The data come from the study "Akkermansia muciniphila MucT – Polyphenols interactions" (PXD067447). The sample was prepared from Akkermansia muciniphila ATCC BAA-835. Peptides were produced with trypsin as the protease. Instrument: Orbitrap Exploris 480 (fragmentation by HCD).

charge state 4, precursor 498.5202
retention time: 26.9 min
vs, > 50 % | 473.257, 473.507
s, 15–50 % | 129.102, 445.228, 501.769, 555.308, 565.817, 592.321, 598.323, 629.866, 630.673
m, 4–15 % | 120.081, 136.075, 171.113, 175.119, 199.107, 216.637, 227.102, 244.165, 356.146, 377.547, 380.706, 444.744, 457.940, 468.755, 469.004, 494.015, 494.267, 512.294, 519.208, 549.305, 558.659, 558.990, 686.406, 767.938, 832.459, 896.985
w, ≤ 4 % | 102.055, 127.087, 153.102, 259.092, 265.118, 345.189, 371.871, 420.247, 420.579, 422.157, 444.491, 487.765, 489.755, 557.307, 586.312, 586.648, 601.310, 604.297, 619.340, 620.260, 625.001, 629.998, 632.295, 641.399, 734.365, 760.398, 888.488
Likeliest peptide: TPEEYLKKLEAAGETRR (0.99)
PTMs: none
Formula: C86H143N25O29
Precursor error: +1.7 ppm
Share of listed intensity explained: 82%
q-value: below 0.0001
Protein match: Thioredoxin domain (Amuc_1841, B2UN47)
Position in protein: 135-151
Residues the ladder does not order: A12-E14, T15-R16
Peak labels: 473.257 (y16 4+) | 473.507 (y16 4+ isotope) | 630.673 (y16 3+) | 501.769 (y9 2+) | 598.323 (y15 3+) | 565.817 (y10 2+) | 445.228 (y8 2+) | 555.308 (y14 3+) | 629.866 (y11 2+) | 216.637 (y3 2+) | 380.706 (y7 2+) | 512.294 (y13 3+) | 199.107 (b2) | 767.938 (y13 2+) | 832.459 (y14 2+) | 686.406 (y12 2+) | 171.113 (a2) | 494.267 (precursor-NH3 4+) | 377.547 (y10 3+) | 227.102 (int. PE) | 896.985 (y15 2+) | 494.015 (precursor-H2O 4+) | 356.146 (int. PEE) | 175.119 (y1) | 457.940 (y12 3+) | 519.208 (int. PEEY) | 136.075 (Imm-Y) | 420.579 (y11 3+ isotope) | 420.247 (y11 3+) | 102.055 (Imm-E) | 632.295 (int. PEEYL) | 601.310 (y5-NH3) | 760.398 (y7) | 345.189 (y6 2+) | 259.092 (int. EE) | 557.307 (y10-NH3 2+) | 422.157 (int. EEY) | 620.260 (b5)